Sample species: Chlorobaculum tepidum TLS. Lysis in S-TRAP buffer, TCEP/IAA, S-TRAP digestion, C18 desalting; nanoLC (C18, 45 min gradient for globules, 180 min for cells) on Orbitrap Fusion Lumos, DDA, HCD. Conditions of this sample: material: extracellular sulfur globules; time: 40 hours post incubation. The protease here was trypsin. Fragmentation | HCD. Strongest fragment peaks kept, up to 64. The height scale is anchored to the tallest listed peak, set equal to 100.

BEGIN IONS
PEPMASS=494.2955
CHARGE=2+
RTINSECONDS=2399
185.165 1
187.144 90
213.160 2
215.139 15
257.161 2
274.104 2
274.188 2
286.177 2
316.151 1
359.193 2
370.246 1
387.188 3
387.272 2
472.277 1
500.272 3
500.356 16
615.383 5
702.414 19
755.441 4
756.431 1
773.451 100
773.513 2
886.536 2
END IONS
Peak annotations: y_2 +VR 274.19; y_3 +L 387.27; y_4 +L 500.36; y_5 +D 615.38; y_6 +S 702.41; y_7 +A 773.45; y_8 +I 886.54; b_2 +TI 215.14; b_3 +A 286.18; y_2-NH3 257.16; y_3-NH3 370.25; y_7-H2O 755.44; y_7-NH3 756.43; a_2 187.14; internal LV-CO 185.17; internal LV 213.16; internal ASD 274.10; internal SDL 316.15; internal IASD 387.19
Peptide call: TIASDLLVR
Est. probability: 99%
Modified residues: none
Elemental formula: C43H78N12O14
Calculated mass: 986.5760 Da
Error: +0.4 ppm
Intensity explained: 97%
Bond coverage: 7 of 8
Protein's organism: Chlorobaculum tepidum
Precursor neutral mass: 986.576 Da